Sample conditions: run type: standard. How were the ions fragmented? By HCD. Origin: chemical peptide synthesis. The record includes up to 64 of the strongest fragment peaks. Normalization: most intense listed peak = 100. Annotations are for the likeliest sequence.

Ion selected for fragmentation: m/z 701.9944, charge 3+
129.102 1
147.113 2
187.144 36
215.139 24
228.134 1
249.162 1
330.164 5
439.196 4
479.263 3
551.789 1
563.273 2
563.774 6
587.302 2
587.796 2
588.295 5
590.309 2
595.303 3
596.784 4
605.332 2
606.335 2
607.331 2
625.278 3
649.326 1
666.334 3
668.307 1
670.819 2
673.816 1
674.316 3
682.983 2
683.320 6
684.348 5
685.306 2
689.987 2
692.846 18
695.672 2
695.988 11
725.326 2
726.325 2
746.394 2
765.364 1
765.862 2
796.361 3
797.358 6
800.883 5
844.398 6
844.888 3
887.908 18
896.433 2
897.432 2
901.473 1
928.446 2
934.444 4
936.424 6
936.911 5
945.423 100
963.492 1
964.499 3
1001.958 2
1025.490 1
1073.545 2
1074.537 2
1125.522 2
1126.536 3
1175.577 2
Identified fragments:
y1 +K: 147.113
y5: 590.309
y8 +SEQ: 934.444
y13^2: 765.364
y14^2 +A: 800.883
y15^2 +S: 844.398
y16^2 +S: 887.908
y17^2 +D: 945.423
y18^2 +L: 1001.958
b2 +TL: 215.139
b3 +D: 330.164
y1-18: 129.102
y17-18^2: 936.424
y17-17^2: 936.911
a2: 187.144
precursor-18^3: 695.988
y13^2 13C: 765.862
Peptide: TLDSSAEDHTLSEQDSIQK
Match probability: 99%
Modified residues: none; Mass error: +0.5 ppm; Share of listed intensity explained: 63%; Neutral mass: 2102.961 Da; Stretches of unproven order: E7-L11, S12-Q14, D15-Q18